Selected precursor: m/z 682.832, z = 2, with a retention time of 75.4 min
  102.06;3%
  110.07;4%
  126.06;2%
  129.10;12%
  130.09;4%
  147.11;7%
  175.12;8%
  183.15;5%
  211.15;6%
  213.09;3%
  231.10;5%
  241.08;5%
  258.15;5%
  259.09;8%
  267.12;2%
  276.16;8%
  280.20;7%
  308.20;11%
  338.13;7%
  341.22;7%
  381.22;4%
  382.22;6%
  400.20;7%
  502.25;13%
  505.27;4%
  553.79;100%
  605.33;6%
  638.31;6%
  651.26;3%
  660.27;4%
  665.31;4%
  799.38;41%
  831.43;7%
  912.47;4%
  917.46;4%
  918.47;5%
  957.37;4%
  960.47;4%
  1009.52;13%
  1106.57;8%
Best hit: EEPPLPAEPEEK (confident)
Molecular formula: C60H93N13O23; Matched intensity: 78%; Protein match: Eukaryotic translation initiation factor 5B (EIF5B, A0A8V0YTY9); Position in protein: 494-505; Observed mass: 1363.649 Da; Order not fixed by the main ion series: P6-E8
Interpreted peaks: 147.11 -> y1, 276.16 -> y2, 502.25 -> y4, 799.38 -> y7, 400.20 -> y7^2, 912.47 -> y8, 1009.52 -> y9, 505.27 -> y9^2, 1106.57 -> y10, 553.79 -> y10^2, 259.09 -> b2, 960.47 -> b9, 129.10 -> y1-18, 130.09 -> y1-17, 258.15 -> y2-18, 241.08 -> b2-18, 338.13 -> b3-18, 102.06 -> a1, 231.10 -> a2, 183.15 -> int. PL-28, 211.15 -> int. PL, 308.20 -> int. PPL, 605.33 -> int. PPLPAE

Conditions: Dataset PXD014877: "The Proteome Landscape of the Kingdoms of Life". Conditions of this sample: organism: Gallus gallus; fraction: high-pH fraction 7. enzyme=trypsin. Acquisition: HCD on Q Exactive.